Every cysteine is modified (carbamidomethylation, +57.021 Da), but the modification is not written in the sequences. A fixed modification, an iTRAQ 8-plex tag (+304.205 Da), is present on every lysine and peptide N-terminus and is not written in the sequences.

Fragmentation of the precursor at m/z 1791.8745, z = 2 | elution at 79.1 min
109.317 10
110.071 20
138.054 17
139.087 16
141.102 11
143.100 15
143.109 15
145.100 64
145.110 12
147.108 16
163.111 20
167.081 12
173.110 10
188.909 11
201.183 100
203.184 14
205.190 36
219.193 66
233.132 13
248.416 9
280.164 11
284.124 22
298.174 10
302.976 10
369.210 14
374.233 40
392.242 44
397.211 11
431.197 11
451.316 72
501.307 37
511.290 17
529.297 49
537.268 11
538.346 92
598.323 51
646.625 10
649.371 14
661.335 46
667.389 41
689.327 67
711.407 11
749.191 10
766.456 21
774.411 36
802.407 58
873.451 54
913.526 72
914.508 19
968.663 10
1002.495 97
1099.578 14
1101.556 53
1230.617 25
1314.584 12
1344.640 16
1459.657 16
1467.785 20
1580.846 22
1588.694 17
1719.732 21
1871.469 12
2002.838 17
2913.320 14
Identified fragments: y1 +K (451.316) | y2 +S (538.346) | y3 +E (667.389) | y4 +V (766.456) | y5 +F (913.526) | y7 +AD (1099.578) | y11 (1467.785) | y12 +L (1580.846) | b1 +S (392.242) | b2 +H (529.297) | b3 +C (689.327) | b4 +I (802.407) | b5 +A (873.451) | b6 +E (1002.495) | b7 +V (1101.556) | b8 +E (1230.617) | b9 +N (1344.640) | b10 +D (1459.657) | b11 +E (1588.694) | b12 +M (1719.732) | b15 +PAD (2002.838) | y3-H2O (649.371) | b2-H2O (511.290) | a2 (501.307) | a3 (661.335) | a4 (774.411) | internal LPS-H2O (280.164) | internal PAD (284.124) | internal LPS (298.174) | internal PSLA (369.210) | imm(H) (110.071)
ID: SHCIAEVENDEMPADLPSLAADFVESK, very strong
Monoisotopic mass: 3581.7479 Da
Precursor error: -3.8 ppm
Explained intensity: 61%
Bonds covered: 20 of 26
Stretches of unproven order: P13-D15, P17-A20, A21-D22

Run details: Sample from Homo sapiens. Recorded for this sample: material: uterosacral ligament connective tissue. Enzymatic digestion was performed using trypsin. Recorded on Q Exactive.